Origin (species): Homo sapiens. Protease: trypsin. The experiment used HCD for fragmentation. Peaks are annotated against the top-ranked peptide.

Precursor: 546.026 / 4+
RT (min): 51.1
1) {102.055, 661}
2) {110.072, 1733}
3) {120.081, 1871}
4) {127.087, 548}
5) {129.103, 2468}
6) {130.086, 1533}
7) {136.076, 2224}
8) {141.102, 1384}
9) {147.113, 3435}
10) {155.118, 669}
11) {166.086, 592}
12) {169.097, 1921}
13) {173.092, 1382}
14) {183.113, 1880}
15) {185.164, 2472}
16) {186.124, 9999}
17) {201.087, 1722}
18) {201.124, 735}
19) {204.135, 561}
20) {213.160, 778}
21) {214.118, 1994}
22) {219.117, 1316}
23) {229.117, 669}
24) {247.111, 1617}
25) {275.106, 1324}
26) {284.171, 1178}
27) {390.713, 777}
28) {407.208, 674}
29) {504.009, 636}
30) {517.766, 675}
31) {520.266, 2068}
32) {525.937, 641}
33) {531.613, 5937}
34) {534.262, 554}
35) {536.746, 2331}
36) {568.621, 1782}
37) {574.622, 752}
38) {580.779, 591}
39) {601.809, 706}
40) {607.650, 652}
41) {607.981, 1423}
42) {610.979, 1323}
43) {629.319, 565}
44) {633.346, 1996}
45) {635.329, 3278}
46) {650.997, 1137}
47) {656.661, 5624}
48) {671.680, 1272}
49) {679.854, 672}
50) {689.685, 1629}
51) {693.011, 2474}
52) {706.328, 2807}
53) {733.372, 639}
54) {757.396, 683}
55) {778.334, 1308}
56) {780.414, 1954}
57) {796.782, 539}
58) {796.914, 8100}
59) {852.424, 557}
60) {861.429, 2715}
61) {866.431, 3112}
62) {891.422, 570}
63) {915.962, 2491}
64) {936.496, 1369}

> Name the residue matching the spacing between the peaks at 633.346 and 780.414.
The spacing comes out at 147.068. That corresponds to phenylalanine (F), residue mass 147.068.

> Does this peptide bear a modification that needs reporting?
Yes. To be listed: oxidation on M3 and carbamidomethylation on C15.

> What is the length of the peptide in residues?
Length: 18 residues.

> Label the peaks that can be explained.
  147.113 y1 +K
  204.135 y2 +G
  520.266 y4 +C(cam)R
  633.346 y5 +I
  780.414 y6 +F
  390.713 y6^2+
  936.496 y8 +GV
  601.809 y10^2+ +HE
  679.854 y11^2+ +R
  796.914 y13^2+ +PH
  531.613 y13^3+
  861.429 y14^2+ +E
  574.622 y14^3+
  607.650 y15^3+ +V
  656.661 y16^3+ +M(ox)
  689.685 y17^3+ +V
  214.118 b2 +NV
  129.103 y1-H2O
  130.086 y1-NH3
  852.424 y14-H2O^2+
  186.124 a2
  201.124 int(VE-CO)
  219.117 int(VM(ox)-CO)
  229.117 int(VE)
  247.111 int(VM(ox))
  102.055 E immonium
  110.072 H immonium
  120.081 F immonium

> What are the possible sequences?
NVM(ox)VEPHRHEGVFIC(cam)RGK
Match probability: 0.99

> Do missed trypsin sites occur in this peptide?
2, after R8 and R16.

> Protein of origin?
rRNA 2'-O-methyltransferase fibrillarin (FBL, P22087), residues 85 to 102.